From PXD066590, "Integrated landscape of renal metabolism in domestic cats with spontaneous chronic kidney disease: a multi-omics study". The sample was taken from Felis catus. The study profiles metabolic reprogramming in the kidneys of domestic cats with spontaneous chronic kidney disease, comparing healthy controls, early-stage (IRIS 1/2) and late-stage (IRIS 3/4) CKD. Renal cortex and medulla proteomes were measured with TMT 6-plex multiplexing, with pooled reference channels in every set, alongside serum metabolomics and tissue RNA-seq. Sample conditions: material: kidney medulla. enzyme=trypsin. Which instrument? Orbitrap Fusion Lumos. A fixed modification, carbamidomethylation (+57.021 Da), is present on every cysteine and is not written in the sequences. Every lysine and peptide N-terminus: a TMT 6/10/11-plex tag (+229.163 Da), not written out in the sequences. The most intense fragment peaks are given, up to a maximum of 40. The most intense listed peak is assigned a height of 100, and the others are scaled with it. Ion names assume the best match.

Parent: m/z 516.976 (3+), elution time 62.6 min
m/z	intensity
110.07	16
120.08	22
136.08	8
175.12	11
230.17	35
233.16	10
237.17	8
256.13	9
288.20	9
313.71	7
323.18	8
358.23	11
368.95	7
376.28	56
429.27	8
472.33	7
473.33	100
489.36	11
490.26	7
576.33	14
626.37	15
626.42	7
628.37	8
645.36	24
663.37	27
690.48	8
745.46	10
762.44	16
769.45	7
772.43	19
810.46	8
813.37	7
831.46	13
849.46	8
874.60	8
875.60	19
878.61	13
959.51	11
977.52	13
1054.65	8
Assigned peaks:
mz,ion
376.28,y1 +K
473.33,y2 +P
237.17,y2++
358.23,b1 +Q
429.27,b2 +A
576.33,b3 +F
663.37,b4 +S
762.44,b5 +V
849.46,b6 +S
977.52,b7 +Q
645.36,b4-H2O
831.46,b6-H2O
959.51,b7-H2O
120.08,imm(F)
230.17,intact tag
Call: QAFSVSQVPK (prob. 0.99)
Formula: C65[13C]8H119N15[15N]2O19; Explained intensity: 60%; Backbone bonds with an ion: 9 of 9; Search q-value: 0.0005; Protein match: All-trans-retinol 13,14-reductase (RETSAT, A0ABI7W0M5); Precursor neutral mass: 1547.906 Da; Residues whose order the peaks leave open: none